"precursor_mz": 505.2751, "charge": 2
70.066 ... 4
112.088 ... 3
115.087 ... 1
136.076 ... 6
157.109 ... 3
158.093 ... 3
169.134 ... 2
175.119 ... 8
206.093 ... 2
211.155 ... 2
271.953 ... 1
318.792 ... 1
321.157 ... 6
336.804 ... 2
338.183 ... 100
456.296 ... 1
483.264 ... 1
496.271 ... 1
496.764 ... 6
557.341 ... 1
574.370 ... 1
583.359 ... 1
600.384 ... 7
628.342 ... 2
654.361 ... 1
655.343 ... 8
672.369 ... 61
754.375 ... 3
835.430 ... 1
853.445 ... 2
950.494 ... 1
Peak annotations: 175.119 is y1 +R | 338.183 is y2 +Y | 754.375 is y6 | 853.445 is y7 +V | 456.296 is b4 | 557.341 is b5 +T | 672.369 is b6 +D | 835.430 is b7 +Y | 157.109 is y1-H2O | 158.093 is y1-NH3 | 321.157 is y2-NH3 | 654.361 is b6-H2O | 655.343 is b6-NH3 | 496.271 is precursor-H2O++ | 496.764 is precursor-NH3++ | 112.088 is imm. R-NH3 | 136.076 is imm. Y
Interpretation: RVSLTDYR
Confidence: 99%
Formula: C43H72N14O14 | Backbone bonds with an ion: 6 of 7 | Stretches of unproven order: S3-L4

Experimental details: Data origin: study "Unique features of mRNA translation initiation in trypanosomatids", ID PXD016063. Organisms in this study: Leishmania tarentolae and Trypanosoma cruzi strain CL Brener. Cleaved with trypsin. Recorded on Q Exactive.